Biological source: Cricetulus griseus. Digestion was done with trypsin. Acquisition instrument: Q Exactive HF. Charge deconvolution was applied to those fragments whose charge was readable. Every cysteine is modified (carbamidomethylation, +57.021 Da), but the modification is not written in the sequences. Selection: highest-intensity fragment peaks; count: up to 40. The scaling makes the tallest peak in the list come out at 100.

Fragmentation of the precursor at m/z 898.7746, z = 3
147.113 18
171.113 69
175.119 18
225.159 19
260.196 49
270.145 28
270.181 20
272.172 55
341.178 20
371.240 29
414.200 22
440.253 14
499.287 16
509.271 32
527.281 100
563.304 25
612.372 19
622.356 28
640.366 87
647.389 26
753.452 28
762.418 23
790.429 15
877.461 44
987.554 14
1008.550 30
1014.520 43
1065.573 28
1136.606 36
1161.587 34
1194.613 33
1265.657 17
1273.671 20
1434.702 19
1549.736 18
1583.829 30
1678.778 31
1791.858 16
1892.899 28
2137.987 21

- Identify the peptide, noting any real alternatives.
  VAVSTVNMTLEDCLFHSNITSDLK (confidence 99%)

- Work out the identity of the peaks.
  y1 at 147.113, y2 at 260.196, y5 at 563.304, y7 at 790.429, y8 at 877.461, y9 at 1014.520, y10 at 1161.587, y12 at 1434.702, y13 at 1549.736, y14 at 1678.778, y15 at 1791.858, y16 at 1892.899, y18 at 2137.987, b2 at 171.113, b3 at 270.181, b5-H2O at 440.253